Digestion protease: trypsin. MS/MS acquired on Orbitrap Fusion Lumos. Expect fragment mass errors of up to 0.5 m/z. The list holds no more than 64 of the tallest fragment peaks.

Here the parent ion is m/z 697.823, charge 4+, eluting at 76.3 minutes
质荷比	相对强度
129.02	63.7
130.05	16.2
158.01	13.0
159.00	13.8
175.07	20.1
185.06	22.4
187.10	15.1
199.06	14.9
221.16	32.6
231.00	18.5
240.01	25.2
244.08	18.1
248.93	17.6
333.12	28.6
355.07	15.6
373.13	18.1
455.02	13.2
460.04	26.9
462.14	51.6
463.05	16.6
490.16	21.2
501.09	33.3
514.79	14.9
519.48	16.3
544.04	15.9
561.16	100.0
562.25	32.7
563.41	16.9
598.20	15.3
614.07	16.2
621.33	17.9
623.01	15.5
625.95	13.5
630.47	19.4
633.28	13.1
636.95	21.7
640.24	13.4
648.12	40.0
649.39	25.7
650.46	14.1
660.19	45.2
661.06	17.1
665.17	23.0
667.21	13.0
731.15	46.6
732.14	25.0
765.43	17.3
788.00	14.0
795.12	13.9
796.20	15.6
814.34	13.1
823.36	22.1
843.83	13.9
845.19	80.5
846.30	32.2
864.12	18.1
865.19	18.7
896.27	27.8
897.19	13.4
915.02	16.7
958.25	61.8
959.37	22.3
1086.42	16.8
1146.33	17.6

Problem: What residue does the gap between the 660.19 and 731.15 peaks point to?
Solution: Peak-to-peak difference 70.96; matches alanine (A), residue mass 71.04.

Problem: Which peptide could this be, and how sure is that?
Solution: KQEDFM[+15.9949]TTM[+15.9949]DANEEKINAVVETGR
Estimated confidence: secure
Other candidates: -

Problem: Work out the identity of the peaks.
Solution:
* 561.16 = y5
* 845.19 = y8
* 129.02 = b2 2+
* 958.25 = y9
* 462.14 = y4
* 731.15 = y7
* 660.19 = y6
* 648.12 = b5
* 501.09 = b4
* 562.25 = y5 iso1
* 846.30 = y8 iso1
* 333.12 = y3
* 896.27 = b7 or y16 2+
* 240.01 = b2-NH3
* 732.14 = y7 iso1
* 959.37 = y9 iso1
* 175.07 = y1
* 765.43 = y14 2+
* 661.06 = y6 iso1
* 1086.42 = y10
* 463.05 = y4 iso1
* 795.12 = b6

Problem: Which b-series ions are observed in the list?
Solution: b2, b4, b5 and b6.

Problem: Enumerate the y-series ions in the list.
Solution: y1, y3, y4, y5, y6, y7, y8, y9, y10 and y14.

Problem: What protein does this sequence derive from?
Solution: Spectrin beta chain, non-erythrocytic 1 (SPTBN1, Q01082), residues 1210 to 1233.

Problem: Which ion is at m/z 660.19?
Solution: The peak at m/z 660.19 is the ion y6, which here means the last 6 residues (VVETGR), charge 1+.